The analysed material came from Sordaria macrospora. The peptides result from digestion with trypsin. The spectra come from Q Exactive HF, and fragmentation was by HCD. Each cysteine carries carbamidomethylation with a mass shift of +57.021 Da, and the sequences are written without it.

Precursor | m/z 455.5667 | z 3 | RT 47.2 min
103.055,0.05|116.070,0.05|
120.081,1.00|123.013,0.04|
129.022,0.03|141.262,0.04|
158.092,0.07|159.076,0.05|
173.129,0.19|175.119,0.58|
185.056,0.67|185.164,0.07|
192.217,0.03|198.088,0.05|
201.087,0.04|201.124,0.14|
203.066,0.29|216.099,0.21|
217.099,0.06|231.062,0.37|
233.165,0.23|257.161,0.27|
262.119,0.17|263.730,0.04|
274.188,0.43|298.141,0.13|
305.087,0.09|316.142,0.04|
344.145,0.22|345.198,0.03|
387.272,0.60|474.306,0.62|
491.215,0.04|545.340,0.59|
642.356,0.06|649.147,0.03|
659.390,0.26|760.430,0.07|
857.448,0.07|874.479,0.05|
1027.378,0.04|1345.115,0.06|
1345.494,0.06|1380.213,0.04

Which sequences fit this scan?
{"DDLFNTNASIVR": "confident, 99%"}

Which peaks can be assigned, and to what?
imm F at 120.081, y_4 at 474.306, y_3 at 387.272, y_5 at 545.340, y_1 at 175.119, y_2 at 274.188, b_2 at 231.062, a_2 at 203.066, y_2-NH3 at 257.161, y_6 at 659.390, b_3 at 344.145, int. NT at 216.099, int. SI-CO at 173.129, int. FN at 262.119, int. SI at 201.124, y_1-NH3 at 158.092, y_8-NH3 at 857.448, y_7 at 760.430, y_6-NH3 at 642.356, y_8 at 874.479, int. NT-H2O at 198.088, int. AS at 159.076, b_4 at 491.215